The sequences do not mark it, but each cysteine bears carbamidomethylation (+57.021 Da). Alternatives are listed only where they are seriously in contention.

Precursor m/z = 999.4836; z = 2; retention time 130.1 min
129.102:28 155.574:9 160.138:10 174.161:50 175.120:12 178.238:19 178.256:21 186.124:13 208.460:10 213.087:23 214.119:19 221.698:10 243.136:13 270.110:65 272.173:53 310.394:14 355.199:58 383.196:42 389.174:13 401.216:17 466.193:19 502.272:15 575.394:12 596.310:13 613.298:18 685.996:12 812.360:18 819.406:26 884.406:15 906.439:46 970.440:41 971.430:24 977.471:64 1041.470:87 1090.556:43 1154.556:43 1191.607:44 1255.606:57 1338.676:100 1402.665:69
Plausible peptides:
- VNPDGIFTIASATM(+15.99)YEPR (almost certain)
Formula: C88H136N22O29S | Calculated monoisotopic mass: 1996.9564 Da | Precursor mass error: -1.9 ppm | Bond coverage: 10 of 17 | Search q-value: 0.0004 | Protein: Heat shock protein 110 (hsp-110, Q05036) | Taxon: Caenorhabditis elegans | Neutral mass: 1996.953 Da | Order not shown by the fragments: V1-N2, P3-I6, S11-A12, T13-Y15
Ions assigned: 175.120 y1, 186.124 a2, 214.119 b2, 270.110 internal PDG, 272.173 y2, 383.196 internal PDGI, 401.216 y3, 466.193 b5-NH3, 596.310 b6, 812.360 y6, 819.406 y7-CH4SO, 906.439 y8-CH4SO, 970.440 y8, 977.471 y9-CH4SO, 1041.470 y9, 1090.556 y10-CH4SO, 1154.556 y10, 1191.607 y11-CH4SO, 1255.606 y11, 1338.676 y12-CH4SO, 1402.665 y12

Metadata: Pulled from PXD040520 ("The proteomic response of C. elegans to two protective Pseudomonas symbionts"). The biological material was derived from Caenorhabditis elegans. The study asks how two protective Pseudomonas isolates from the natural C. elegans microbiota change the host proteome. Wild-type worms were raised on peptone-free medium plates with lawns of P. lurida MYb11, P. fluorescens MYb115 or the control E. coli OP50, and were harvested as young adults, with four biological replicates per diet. Recorded for this sample: material: whole body; genotype: wild type; treatment: Escherichia coli OP50 (control); time: 12 h post L4 (young adult); medium: peptone-free medium plates. Protein cleavage by trypsin. The instrument was Orbitrap Fusion Lumos, and the fragmentation method was HCD.